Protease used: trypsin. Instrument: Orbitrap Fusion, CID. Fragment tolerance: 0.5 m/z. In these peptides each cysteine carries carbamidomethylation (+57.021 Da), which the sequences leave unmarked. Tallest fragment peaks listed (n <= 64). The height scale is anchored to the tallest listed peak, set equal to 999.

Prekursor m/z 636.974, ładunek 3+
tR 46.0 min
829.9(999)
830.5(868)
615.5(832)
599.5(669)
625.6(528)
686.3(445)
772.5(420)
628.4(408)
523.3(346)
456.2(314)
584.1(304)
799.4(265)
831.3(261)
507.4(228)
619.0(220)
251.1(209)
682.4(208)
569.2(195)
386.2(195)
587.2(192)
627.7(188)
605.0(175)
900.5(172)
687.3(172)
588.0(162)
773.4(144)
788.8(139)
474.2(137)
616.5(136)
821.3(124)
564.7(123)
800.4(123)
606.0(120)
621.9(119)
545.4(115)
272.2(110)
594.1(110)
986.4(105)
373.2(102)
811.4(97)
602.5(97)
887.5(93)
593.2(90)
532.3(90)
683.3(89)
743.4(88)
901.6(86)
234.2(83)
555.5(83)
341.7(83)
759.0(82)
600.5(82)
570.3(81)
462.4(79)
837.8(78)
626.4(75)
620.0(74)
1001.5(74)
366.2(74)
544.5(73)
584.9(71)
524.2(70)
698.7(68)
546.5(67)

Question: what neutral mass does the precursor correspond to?
1907.900 Da. Working: subtract the proton mass 1.00728 from the m/z, then multiply by 3.

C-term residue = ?
R, arginine.

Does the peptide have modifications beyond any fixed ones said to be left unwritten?
No reportable modification.

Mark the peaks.
545.4 y4 | 682.4 y5 +H | 462.4 y7++ +LQ | 555.5 y9++ +AD | 584.1 y10++ +G | 698.7 y12++ +DD | 772.5 y13++ +F | 829.9 y14++ +D | 599.5 y15+++ +H | 251.1 b2 +LH | 366.2 b3 +D | 628.4 b5 +FD | 743.4 b6 +D | 986.4 b9 +GAD | 683.3 y5 isotope

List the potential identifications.
LHDFDDGADLQHQLER (very high)